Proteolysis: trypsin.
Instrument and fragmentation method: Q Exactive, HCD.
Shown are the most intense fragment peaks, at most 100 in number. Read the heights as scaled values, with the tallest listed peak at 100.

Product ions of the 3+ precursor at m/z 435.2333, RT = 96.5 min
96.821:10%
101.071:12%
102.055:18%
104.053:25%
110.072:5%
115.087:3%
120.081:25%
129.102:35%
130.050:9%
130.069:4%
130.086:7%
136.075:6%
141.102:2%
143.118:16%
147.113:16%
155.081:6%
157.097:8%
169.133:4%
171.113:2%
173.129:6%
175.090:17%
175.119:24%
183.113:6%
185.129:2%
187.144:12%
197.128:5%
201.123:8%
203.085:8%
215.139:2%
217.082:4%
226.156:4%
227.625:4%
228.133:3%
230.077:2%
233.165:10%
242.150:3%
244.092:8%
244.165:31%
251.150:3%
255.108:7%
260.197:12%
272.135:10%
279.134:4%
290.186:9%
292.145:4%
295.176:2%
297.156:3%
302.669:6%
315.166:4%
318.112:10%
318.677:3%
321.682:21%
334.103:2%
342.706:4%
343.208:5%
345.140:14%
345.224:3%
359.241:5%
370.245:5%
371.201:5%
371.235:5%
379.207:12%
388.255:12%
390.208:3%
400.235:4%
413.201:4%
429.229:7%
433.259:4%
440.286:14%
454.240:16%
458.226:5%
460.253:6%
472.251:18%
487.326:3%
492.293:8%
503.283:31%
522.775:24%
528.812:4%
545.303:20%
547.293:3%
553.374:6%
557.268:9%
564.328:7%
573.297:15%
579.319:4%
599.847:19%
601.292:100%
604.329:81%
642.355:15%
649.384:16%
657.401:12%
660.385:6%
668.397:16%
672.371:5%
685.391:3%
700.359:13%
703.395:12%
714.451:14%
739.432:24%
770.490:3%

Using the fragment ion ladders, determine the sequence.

Precursor record: m/z 435.2333 | charge 3+ | neutral mass 1302.678 Da.

Starting from water plus a proton (19.018), the y series reads from the C-terminus:
y1 147.113: +128.095 = K
y2 260.197: +113.084 = L/I
y3 388.255: +128.058 = Q
y4 503.283: +115.028 = D
y5 604.329: +101.046 = T
y6 703.395: +99.066 = V
Last y ion to whole peptide (MH+): 600.29 = a gap (residues unknown)

b-ion ladder, read starting at the N-terminus, from a single proton (1.007):
b2 272.135: +271.128 = possibly D + R (order not shown)
b3 371.201: +99.066 = V
b4 472.251: +101.050 = T
b5 601.292: +129.041 = E
b6 700.359: +99.067 = V

The steps fix {271.128}VTEVTDQLK, where a mass stands for residues that they leave open. Read L as L or I.

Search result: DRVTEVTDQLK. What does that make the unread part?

Gap 271.128 -> DR (271.128)
The peptide's calculated mass is 1302.678 Da.

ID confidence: firm
Fragment matches: 101.071 immonium Q, 102.055 immonium E, 129.102 y1-H2O, 130.086 y1-NH3, 147.113 y1, 227.625 b4-H2O++, 255.108 b2-NH3, 260.197 y2, 272.135 b2, 292.145 b5-H2O++, 302.669 y5++, 343.208 a3, 345.140 int. TDQ, 370.245 y3-H2O, 371.201 b3, 388.255 y3, 429.229 p-H2O+++, 454.240 b4-H2O, 458.226 int. TDQL, 472.251 b4, 503.283 y4, 573.297 a5, 601.292 b5, 604.329 y5, 672.371 a6, 685.391 y6-H2O, 700.359 b6, 703.395 y6